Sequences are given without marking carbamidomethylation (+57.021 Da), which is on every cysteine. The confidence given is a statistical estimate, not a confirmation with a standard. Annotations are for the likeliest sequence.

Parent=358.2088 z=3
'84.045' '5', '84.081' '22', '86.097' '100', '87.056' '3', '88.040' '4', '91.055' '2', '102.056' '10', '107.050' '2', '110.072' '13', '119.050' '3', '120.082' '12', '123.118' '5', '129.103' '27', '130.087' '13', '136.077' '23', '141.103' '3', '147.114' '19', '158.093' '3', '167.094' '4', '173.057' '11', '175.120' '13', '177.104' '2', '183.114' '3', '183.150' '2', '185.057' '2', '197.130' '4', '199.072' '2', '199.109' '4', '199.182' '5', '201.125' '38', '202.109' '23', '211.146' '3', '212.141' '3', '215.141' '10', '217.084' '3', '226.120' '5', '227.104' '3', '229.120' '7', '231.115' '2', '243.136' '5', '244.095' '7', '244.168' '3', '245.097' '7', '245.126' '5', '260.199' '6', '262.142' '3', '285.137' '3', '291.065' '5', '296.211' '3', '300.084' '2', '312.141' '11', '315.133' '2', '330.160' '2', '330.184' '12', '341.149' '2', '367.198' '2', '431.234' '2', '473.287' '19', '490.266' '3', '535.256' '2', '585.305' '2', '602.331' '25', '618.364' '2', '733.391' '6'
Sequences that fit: unassigned
Neutral mass: 1071.605 Da

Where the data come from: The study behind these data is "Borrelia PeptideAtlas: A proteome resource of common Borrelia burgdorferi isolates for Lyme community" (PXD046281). The sample was obtained from Borreliella burgdorferi. Recorded for this sample: run type: fraction series; strain: B31-5A4; extract: total proteome, high pH reversed-phase fractionation; fraction: fraction 5.